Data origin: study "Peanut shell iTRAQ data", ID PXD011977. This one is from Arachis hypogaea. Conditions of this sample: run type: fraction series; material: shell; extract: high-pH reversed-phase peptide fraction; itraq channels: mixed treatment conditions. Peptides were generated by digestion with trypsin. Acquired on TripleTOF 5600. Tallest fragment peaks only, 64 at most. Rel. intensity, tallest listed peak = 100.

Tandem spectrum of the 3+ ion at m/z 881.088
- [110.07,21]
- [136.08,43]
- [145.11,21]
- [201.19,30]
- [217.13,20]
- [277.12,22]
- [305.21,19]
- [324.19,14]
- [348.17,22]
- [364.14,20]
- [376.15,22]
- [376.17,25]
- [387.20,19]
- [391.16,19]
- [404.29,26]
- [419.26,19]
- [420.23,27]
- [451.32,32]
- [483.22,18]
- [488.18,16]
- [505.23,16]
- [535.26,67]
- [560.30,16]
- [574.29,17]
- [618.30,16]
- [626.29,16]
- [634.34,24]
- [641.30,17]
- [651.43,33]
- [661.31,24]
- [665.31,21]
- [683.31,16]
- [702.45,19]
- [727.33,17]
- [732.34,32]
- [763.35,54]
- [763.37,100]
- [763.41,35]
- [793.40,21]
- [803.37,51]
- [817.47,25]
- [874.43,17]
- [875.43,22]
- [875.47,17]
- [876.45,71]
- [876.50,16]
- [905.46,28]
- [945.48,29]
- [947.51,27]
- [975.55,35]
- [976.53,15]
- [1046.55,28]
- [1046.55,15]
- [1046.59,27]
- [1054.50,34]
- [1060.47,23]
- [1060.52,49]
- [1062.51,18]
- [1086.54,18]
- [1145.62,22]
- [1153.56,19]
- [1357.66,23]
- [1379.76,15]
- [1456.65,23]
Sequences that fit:
1. (itraq8)-DDVELVAVNDPFITTDYM(ox)TY (75%)
Measured neutral mass: 2640.242 Da
Ion assignments:
420.23	b1
535.26	b2
634.34	b3
763.37	b4
876.45	b5
1046.55	b7
1145.62	b8
1357.66	b10-NH3
560.30	int PFITT
136.08	imm. Y